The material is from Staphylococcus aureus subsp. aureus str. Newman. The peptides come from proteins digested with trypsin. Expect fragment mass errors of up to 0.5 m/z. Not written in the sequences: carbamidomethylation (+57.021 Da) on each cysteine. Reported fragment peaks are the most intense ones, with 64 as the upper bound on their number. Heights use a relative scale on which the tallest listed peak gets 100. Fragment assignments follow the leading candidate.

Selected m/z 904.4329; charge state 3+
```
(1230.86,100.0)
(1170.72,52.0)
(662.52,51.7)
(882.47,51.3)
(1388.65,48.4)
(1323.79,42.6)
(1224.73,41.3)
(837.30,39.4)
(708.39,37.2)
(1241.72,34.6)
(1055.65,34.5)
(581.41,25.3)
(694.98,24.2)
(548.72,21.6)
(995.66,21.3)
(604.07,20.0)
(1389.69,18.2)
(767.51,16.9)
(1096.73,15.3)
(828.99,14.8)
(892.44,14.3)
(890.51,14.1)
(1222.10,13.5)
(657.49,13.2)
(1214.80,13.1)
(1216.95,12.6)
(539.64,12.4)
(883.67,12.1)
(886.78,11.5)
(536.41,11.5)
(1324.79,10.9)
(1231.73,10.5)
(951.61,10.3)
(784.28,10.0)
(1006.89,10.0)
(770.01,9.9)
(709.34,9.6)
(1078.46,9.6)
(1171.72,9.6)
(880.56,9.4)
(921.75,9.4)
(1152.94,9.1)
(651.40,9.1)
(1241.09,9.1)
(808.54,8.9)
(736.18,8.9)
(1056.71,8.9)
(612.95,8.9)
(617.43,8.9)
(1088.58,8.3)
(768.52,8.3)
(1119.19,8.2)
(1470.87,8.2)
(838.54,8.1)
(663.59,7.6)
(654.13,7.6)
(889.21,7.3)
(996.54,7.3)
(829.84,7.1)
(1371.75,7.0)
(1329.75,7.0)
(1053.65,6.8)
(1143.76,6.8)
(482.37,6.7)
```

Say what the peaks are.
536.41  y_4+
651.40  y_5+
708.39  y_6+
1055.65  y_9+
1170.72  y_10+
1241.72  y_11+
1388.65  y_12+
694.98  y_12++
808.54  y_14++
539.64  y_14+++
482.37  b_4+
581.41  b_5+
767.51  b_6+
882.47  b_7+
995.66  b_8+
1096.73  b_9+
1224.73  b_10+
1323.79  b_11+
662.52  b_11++
1470.87  b_12+
736.18  b_12++
828.99  b_14++
1088.58  b_19++
1230.86  b_21++
890.51  y_8-H2O+
1371.75  y_12-NH3+
709.34  y_6+ isotope
768.52  b_6+ isotope
996.54  b_8+ isotope
1056.71  y_9+ isotope
1171.72  y_10+ isotope
1324.79  b_11+ isotope
1389.69  y_12+ isotope

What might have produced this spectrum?
R[Label:13C(6)15N(4)]EDAVWDLTQVFADFAEGDFHPK[Label:13C(6)15N(2)] (very high)

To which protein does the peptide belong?
Uncharacterized protein SAV0968 (SAV0968, Q99VC2), residues 20 to 42.

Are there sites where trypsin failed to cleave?
Count: 0.

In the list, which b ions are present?
b4, b5, b6, b7, b8, b9, b10, b11, b12, b14, b19 and b21.

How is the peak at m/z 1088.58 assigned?
Identity of m/z 1088.58: b_19++ - the first 19 residues (REDAVWDLTQVFADFAEGD), charge 2+.